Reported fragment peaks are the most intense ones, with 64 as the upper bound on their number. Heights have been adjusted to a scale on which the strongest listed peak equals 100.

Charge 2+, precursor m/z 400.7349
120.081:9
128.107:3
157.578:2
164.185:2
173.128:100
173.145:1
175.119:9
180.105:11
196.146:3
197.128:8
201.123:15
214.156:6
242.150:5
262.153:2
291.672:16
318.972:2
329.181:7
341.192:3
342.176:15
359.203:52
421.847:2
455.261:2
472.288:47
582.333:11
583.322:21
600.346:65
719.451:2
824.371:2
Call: SLQLPSR
Probability correct: 0.50
Alternative assignments: SIQLPSR, probability 0.50
The I/L forms fit the peaks equally well.
Observed mass: 799.455 Da
Peak assignments (best match):
a2: 173.128
y1: 175.119
b2: 201.123
internal LQ-CO: 214.156
internal LQ: 242.150
y2: 262.153
y5-H2O++: 291.672
b3: 329.181
y3-H2O: 341.192
y3-NH3: 342.176
y3: 359.203
y4-NH3: 455.261
y4: 472.288
y5-H2O: 582.333
y5-NH3: 583.322
y5: 600.346

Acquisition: Origin (species): Homo sapiens. Conditions of this sample: material: L-PRF conditioned medium; extract: conditioned medium, 3 kDa ultrafiltration. The peptides result from digestion with trypsin. For these measurements the instrument was LTQ Orbitrap Elite and fragmentation was done by HCD.